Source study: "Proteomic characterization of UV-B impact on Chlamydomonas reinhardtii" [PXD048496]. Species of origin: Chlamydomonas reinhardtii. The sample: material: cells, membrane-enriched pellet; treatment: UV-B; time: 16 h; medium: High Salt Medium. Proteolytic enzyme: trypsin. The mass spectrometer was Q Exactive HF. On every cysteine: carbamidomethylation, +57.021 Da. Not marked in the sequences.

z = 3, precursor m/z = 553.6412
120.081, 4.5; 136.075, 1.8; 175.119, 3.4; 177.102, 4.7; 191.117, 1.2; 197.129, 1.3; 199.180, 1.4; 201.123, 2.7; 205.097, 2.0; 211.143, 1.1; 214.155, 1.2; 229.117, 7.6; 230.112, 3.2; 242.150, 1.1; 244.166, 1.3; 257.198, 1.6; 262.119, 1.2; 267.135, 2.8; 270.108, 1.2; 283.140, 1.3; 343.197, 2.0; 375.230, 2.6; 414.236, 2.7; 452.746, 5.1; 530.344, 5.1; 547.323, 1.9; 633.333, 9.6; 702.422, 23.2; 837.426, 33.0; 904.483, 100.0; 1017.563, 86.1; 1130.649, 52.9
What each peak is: a2 201.12, internal-QL-CO 214.16, b2 229.12, internal-TQ 230.11, internal-QL 242.15, y6-NH3(2+) 343.20, internal-ATQL 414.24, y8(2+) 452.75, y4 530.34, y6 702.42, y8 904.48, y9 1017.56, y10 1130.65
ID: LDATQLLSDTANLRK
Est. probability: 90%
PTMs: none | Calculated monoisotopic mass: 1657.8999 Da | Bond coverage: 6 of 14 | Protein match: FAS1 domain-containing protein (CHLRE_12g492600v5, A8JDR9) | Location: 377-391 | Observed mass: 1657.902 Da